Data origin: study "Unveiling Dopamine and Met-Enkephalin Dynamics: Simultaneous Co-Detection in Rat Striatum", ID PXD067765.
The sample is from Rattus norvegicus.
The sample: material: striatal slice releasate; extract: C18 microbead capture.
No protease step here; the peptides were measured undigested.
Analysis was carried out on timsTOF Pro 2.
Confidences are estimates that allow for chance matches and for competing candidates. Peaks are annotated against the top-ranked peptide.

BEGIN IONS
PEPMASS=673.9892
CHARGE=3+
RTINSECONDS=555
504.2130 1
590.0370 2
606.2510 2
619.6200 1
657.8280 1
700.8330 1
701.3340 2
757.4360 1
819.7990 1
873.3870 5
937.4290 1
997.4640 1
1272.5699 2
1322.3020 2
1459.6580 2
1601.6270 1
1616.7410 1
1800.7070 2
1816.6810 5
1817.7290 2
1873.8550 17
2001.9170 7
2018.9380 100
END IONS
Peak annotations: b16 at 1873.8550 | b15²⁺ at 873.3870 | b11 at 1272.5699 | y12-H2O at 1459.6580 | b14 at 1616.7410 | b9-NH3 at 997.4640 | b12²⁺ at 700.8330 | b16²⁺ at 937.4290
Top hit: SVREARDEAEEKSEEKQ, 90%
Elemental formula: C80H134N26O35 | Monoisotopic mass: 2018.9505 Da | Precursor mass error: -2.3 ppm | Explained intensity: 19% | Backbone bonds with an ion: 5 of 16 | Order taken from the database: S1-E11, S13-E14